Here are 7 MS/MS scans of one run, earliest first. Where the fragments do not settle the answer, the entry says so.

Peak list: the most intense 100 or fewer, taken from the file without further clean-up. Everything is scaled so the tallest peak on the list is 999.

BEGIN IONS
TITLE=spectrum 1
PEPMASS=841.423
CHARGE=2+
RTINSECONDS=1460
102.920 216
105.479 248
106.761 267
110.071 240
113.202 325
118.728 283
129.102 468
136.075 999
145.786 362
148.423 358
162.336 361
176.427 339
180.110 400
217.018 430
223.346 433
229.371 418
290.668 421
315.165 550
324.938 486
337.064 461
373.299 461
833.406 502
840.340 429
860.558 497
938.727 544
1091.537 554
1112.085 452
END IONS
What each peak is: 136.075 -> Y immonium, 1091.537 -> y10, 315.165 -> b3, 129.102 -> y1-H2O
Putative IDs:
1. QSVYIETNKVDNSGK	tentative, 60%
Observed mass: 1680.831 Da

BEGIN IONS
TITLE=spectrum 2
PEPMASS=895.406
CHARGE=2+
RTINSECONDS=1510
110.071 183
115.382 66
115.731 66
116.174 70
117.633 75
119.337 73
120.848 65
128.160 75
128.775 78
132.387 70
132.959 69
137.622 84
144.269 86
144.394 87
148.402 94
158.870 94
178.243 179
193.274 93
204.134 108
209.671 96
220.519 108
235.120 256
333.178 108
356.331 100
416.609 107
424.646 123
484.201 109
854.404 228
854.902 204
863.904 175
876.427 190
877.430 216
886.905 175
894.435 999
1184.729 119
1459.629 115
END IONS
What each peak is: 235.120 -> b2, 110.071 -> H immonium, 886.905 -> prec-NH3²⁺, 484.201 -> int PDAEA, 204.134 -> y2, 333.178 -> y3
Putative IDs:
1. HPDAEAFVDAKM(+15.99)EEGK	tentative, 60%
Observed mass: 1788.797 Da

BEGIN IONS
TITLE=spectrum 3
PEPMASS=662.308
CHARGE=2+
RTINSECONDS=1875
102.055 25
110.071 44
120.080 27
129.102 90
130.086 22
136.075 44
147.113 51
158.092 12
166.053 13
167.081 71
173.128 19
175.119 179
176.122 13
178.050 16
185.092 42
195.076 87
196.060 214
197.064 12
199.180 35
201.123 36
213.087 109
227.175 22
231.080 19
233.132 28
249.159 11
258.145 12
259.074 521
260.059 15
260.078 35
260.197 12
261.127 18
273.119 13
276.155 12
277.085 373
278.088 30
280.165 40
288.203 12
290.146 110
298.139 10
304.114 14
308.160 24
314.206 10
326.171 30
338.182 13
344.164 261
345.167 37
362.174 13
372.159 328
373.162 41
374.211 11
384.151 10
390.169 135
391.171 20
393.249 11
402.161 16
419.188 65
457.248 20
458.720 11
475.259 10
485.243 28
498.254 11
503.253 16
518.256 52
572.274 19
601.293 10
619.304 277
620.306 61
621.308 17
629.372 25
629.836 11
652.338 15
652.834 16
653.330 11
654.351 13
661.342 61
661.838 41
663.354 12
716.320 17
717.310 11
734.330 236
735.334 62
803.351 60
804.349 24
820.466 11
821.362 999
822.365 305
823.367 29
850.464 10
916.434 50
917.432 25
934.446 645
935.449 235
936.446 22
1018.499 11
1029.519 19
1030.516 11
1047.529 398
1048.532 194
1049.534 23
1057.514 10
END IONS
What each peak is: 821.362 -> y7, 934.446 -> y8, 259.074 -> b2-H2O, 1047.529 -> y9, 277.085 -> b2, 372.159 -> b3-H2O, 822.365 -> y7+i, 619.304 -> y5, 734.330 -> y6, 935.449 -> y8+i, 1048.532 -> y9+i, 175.119 -> y1, 390.169 -> b3, 290.146 -> y2, 213.087 -> b2-CH4SO, 419.188 -> y3, 735.334 -> y6+i, 620.306 -> y5+i, 803.351 -> y7-H2O, 518.256 -> y4, 916.434 -> y8-H2O, 373.162 -> b3-H2O+i, 201.123 -> int LS, 260.078 -> b2-H2O+i, 199.180 -> int IL-CO, 278.088 -> b2+i, 326.171 -> b3-CH4SO, 823.367 -> y7+2i, 233.132 -> int M(+15.99)I-CO, 485.243 -> b4-H2O, 102.055 -> a1, 917.432 -> y8-H2O+i, 804.349 -> y7-H2O+i, 1049.534 -> y9+2i, 227.175 -> int IL, 936.446 -> y8+2i, 391.171 -> b3+i, 572.274 -> b5-H2O, 1029.519 -> y9-H2O, 173.128 -> int LS-CO, 261.127 -> int M(+15.99)I, 716.320 -> y6-H2O, 621.308 -> y5+2i, 402.161 -> y3-NH3, 503.253 -> b4, 304.114 -> int SDT, 176.122 -> y1+i, 362.174 -> a3, 273.119 -> y2-NH3, 158.092 -> y1-NH3, 717.310 -> y6-NH3, 1030.516 -> y9-H2O+i, 458.720 -> y8-H2O²⁺, 374.211 -> int M(+15.99)IL, 314.206 -> int ILS, 601.293 -> y5-H2O, 475.259 -> a4
Putative IDs:
1. EM(+15.99)ILSDTVEDR	firm, 99%
Share of listed intensity explained: 80% | Bonds covered: 9 of 10 | Observed mass: 1322.601 Da

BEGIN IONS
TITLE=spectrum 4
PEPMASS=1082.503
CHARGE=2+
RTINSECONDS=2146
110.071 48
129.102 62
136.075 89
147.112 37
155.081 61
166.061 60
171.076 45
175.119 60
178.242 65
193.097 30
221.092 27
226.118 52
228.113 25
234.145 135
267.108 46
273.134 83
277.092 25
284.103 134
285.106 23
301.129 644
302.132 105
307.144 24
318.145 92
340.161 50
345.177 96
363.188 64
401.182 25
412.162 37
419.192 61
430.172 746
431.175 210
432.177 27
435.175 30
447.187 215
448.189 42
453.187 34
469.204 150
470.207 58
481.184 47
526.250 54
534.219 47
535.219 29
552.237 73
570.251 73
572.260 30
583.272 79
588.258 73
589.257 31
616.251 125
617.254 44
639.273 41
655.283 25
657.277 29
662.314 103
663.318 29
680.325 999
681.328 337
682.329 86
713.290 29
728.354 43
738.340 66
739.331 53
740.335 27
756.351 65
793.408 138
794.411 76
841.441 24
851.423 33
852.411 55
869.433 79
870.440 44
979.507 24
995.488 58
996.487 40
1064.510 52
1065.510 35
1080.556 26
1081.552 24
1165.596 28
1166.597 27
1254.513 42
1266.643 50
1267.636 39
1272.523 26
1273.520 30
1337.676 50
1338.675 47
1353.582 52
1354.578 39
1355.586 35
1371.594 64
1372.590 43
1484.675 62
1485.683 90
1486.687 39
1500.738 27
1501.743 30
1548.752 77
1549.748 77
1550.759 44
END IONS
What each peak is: 680.325 -> y6, 430.172 -> b3, 301.129 -> b2, 681.328 -> y6+i, 447.187 -> int PGYE, 431.175 -> b3+i, 469.204 -> int PQNE, 793.408 -> y7, 234.145 -> y2, 616.251 -> b4, 302.132 -> b2+i, 345.177 -> y3-H2O, 318.145 -> int PGY, 1485.683 -> b12+i, 136.075 -> Y immonium, 682.329 -> y6+2i, 273.134 -> a2, 583.272 -> y5, 1548.752 -> y14, 1549.748 -> y14+i, 794.411 -> y7+i, 570.251 -> int PQNET, 588.258 -> a4, 1371.594 -> b11, 363.188 -> y3, 129.102 -> y1-H2O, 1484.675 -> b12, 155.081 -> int PG, 470.207 -> int PQNE+i, 526.250 -> y4, 1353.582 -> b11-H2O, 226.118 -> int PQ, 340.161 -> int PQN, 110.071 -> H immonium, 534.219 -> int PGYES, 267.108 -> int HE, 617.254 -> b4+i, 1550.759 -> y14+2i, 1372.590 -> b11+i, 448.189 -> int PGYE+i, 1254.513 -> b10-H2O, 1486.687 -> b12+2i, 1354.578 -> b11-H2O+i, 412.162 -> b3-H2O, 147.112 -> y1, 1355.586 -> b11-H2O+2i, 453.187 -> int HEW, 589.257 -> a4+i, 1273.520 -> b10+i, 435.175 -> int HEW-H2O, 193.097 -> int GY-CO, 535.219 -> int PGYES+i, 221.092 -> int GY, 432.177 -> b3+2i, 1272.523 -> b10, 1080.556 -> y10, 1081.552 -> y10+i, 979.507 -> y9
Putative IDs:
1. YHEWPQNETSVIPGYESK	firm, 99%
Share of listed intensity explained: 76% | Bonds covered: 13 of 17 | Observed mass: 2162.991 Da

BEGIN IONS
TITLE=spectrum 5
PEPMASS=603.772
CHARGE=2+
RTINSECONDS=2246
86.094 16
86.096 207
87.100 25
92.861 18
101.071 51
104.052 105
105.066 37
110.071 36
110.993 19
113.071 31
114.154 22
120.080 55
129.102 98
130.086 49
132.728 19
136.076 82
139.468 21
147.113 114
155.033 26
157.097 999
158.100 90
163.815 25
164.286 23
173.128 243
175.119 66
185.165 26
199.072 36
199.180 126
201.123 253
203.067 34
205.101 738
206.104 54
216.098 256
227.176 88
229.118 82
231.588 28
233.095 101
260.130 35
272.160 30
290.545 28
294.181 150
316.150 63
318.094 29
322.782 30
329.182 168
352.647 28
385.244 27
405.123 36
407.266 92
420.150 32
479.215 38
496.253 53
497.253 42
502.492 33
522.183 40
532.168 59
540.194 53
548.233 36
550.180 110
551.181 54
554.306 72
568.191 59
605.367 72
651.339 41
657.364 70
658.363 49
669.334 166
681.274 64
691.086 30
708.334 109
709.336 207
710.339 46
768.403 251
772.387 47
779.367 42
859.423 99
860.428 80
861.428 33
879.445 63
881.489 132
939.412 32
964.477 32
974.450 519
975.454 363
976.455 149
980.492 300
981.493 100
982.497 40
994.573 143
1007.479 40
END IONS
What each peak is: 205.101 -> a2, 974.450 -> y8, 975.454 -> y8+i, 86.096 -> L/I immonium, 329.182 -> y5²⁺, 294.181 -> y2, 976.455 -> y8+2i, 147.113 -> y1, 550.180 -> b5, 104.052 -> M immonium, 233.095 -> b2, 859.423 -> y7, 129.102 -> y1-H2O, 407.266 -> y3, 136.076 -> Y immonium, 860.428 -> y7+i, 657.364 -> y5, 532.168 -> b5-H2O, 120.080 -> F immonium, 206.104 -> a2+i, 551.181 -> b5+i, 130.086 -> y1-NH3, 658.363 -> y5+i, 772.387 -> y6, 522.183 -> a5, 479.215 -> y8-NH3²⁺, 405.123 -> int DSDS, 861.428 -> y7+2i, 318.094 -> int DSD, 87.100 -> L/I immonium+i
Putative IDs:
1. TMDSDSYLFK	firm, 99%
Share of listed intensity explained: 42% | Bonds covered: 7 of 9 | Observed mass: 1205.529 Da

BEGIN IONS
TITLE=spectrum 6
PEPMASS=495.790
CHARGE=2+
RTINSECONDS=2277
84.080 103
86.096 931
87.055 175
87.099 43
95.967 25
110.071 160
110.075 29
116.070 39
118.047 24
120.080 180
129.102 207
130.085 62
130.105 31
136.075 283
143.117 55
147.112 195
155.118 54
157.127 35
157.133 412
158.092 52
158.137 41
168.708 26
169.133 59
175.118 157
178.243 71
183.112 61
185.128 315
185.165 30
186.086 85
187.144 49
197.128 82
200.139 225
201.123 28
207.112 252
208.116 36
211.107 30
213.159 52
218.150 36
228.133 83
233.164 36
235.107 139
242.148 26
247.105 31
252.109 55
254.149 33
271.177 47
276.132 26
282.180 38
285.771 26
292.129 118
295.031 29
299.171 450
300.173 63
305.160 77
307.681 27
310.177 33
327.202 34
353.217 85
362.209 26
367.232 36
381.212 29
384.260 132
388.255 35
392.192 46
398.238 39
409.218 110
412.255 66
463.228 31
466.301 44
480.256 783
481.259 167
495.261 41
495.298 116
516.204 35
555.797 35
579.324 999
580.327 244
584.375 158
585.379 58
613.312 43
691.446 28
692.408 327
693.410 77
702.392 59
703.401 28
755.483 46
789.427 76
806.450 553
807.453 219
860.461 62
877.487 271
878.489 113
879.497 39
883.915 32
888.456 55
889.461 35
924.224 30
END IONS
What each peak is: 579.324 -> y5, 86.096 -> L/I immonium, 480.256 -> y4, 806.450 -> y7, 299.171 -> b3, 157.133 -> a2, 692.408 -> y6, 185.128 -> b2, 877.487 -> y8, 207.112 -> int SF-CO, 580.327 -> y5+i, 200.139 -> int NL-CO, 807.453 -> y7+i, 120.080 -> F immonium, 87.055 -> N immonium, 481.259 -> y4+i, 175.118 -> y1, 235.107 -> int SF, 384.260 -> a4, 878.489 -> y8+i, 409.218 -> y3, 186.086 -> int AN, 228.133 -> int NL, 693.410 -> y6+i, 305.160 -> y2-NH3, 789.427 -> y7-NH3, 412.255 -> b4, 300.173 -> b3+i, 860.461 -> y8-NH3, 213.159 -> int LV, 158.092 -> y1-NH3, 271.177 -> a3, 392.192 -> y3-NH3, 87.099 -> L/I immonium+i, 158.137 -> a2+i, 398.238 -> int ANLV, 879.497 -> y8+2i, 208.116 -> int SF-CO+i, 327.202 -> int NLV, 463.228 -> y4-NH3, 185.165 -> int LV-CO
Putative IDs:
1. LANLVASFR	firm, 99%
Share of listed intensity explained: 72% | Bonds covered: 7 of 8 | Observed mass: 989.565 Da

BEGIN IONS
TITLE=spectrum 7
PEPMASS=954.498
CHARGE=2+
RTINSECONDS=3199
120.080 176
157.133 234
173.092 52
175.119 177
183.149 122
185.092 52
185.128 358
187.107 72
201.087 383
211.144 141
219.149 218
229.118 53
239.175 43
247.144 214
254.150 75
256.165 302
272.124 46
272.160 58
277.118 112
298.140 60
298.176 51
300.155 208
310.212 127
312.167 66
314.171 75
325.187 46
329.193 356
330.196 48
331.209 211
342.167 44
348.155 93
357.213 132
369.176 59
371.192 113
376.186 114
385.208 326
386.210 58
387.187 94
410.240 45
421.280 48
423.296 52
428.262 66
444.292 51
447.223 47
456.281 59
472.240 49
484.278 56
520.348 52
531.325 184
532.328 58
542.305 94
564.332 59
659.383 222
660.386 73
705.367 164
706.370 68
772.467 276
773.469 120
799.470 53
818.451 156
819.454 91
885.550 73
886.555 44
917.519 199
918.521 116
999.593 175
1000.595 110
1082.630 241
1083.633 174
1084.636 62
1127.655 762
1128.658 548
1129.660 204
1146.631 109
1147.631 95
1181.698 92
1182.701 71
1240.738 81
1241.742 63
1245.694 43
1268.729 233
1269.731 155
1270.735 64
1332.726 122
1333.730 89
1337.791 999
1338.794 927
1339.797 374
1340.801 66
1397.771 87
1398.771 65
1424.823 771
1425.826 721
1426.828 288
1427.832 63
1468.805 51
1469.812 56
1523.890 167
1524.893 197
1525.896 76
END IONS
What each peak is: 772.467 -> y7, 1082.630 -> y10-CH4SO, 1268.729 -> y12-CH4SO, 659.383 -> y6, 219.149 -> a2, 247.144 -> b2, 331.209 -> y3, 531.325 -> y5, 175.119 -> y1, 120.080 -> F immonium, 999.593 -> y9, 1083.633 -> y10-CH4SO+i, 1269.731 -> y12-CH4SO+i, 357.213 -> int SIGV, 1332.726 -> y12, 773.469 -> y7+i, 376.186 -> b3, 1000.595 -> y9+i, 1146.631 -> y10, 1147.631 -> y10+i, 387.187 -> int AESV, 348.155 -> int FEA, 1181.698 -> y11-CH4SO, 1333.730 -> y12+i, 1397.771 -> y13-CH4SO, 660.386 -> y6+i, 885.550 -> y8, 1182.701 -> y11-CH4SO+i, 1398.771 -> y13-CH4SO+i, 1270.735 -> y12-CH4SO+2i, 1084.636 -> y10-CH4SO+2i, 532.328 -> y5+i, 1469.812 -> y14-CH4SO+i, 1468.805 -> y14-CH4SO, 444.292 -> y4, 447.223 -> b4, 886.555 -> y8+i, 1245.694 -> y11
Putative IDs:
1. VFEAESVM(+15.99)NIIQSIGVR	firm, 99%
Share of listed intensity explained: 29% | Bonds covered: 14 of 16 | Observed mass: 1906.981 Da
Apparently also in the isolation window: AIAEVSPLPIVLYNVPGR/2 at m/z 954.55, with 185.128 -> b2, 256.165 -> b3, 329.193 -> y3, 385.208 -> b4, 428.262 -> y4, 484.278 -> b5, 542.305 -> y5, 705.367 -> y6, 818.451 -> y7, 917.519 -> y8, 1127.655 -> y10, 1240.738 -> y11, 1337.791 -> y12, 1424.823 -> y13, 1523.890 -> y14

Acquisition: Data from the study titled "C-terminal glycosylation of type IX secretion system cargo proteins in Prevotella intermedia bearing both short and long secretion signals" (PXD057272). Derived from Prevotella intermedia ATCC 25611 = DSM 20706. The sample: strain: ATCC 25611; medium: brain-heart infusion and tryptic soy broth with hemin, vitamin K and cysteine; time: 24 h growth. For digestion, trypsin was used. The mass spectrometer used for acquisition was Orbitrap Fusion Lumos.